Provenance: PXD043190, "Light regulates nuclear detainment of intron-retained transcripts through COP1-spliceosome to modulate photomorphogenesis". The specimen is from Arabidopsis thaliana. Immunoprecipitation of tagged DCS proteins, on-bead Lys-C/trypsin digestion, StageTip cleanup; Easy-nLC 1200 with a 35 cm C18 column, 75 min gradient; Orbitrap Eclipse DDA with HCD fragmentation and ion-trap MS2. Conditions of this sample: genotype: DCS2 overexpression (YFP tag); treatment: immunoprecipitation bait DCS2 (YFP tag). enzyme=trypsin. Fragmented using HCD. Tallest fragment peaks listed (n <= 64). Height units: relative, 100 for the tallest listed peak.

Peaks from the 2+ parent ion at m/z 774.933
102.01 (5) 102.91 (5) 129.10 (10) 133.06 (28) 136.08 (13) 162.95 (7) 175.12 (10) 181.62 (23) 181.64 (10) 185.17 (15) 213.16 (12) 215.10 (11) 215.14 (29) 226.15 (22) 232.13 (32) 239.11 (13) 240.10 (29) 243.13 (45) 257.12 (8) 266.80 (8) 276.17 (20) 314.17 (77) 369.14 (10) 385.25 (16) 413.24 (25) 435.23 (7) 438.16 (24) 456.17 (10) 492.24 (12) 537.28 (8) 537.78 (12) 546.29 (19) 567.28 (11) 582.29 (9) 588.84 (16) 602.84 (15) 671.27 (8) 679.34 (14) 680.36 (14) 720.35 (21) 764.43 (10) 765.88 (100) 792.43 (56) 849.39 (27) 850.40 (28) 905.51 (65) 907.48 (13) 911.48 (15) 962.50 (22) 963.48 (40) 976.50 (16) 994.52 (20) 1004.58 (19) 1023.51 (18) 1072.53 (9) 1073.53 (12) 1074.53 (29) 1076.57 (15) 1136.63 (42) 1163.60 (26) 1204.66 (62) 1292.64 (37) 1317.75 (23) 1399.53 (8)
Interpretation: LEAVPKPGDSPIIVN
P(correct): 99%
Elemental formula: C70H117N17O22
Calculated monoisotopic mass: 1547.8559 Da
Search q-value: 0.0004
Measured neutral mass: 1547.851 Da
Specificity: one end was not made by the enzyme
Order not shown by the fragments: L1-E2, P5-K6, P7-D9
Identified fragments: 133.06 = y1 +N | 232.13 = y2 +V | 911.48 = y9 | 1136.63 = y11 +PK | 243.13 = b2 +LE | 314.17 = b3 +A | 413.24 = b4 +V | 907.48 = b9 | 994.52 = b10 +S | 546.29 = b11 2+ +P | 1204.66 = b12 +I | 602.84 = b12 2+ | 1317.75 = b13 +I | 215.10 = y2-NH3 | 976.50 = b10-H2O | 537.28 = b11-H2O 2+ | 537.78 = b11-NH3 2+ | 215.14 = a2 | 385.25 = a4 | 567.28 = internal-PGDSPI | 582.29 = internal-PKPGDS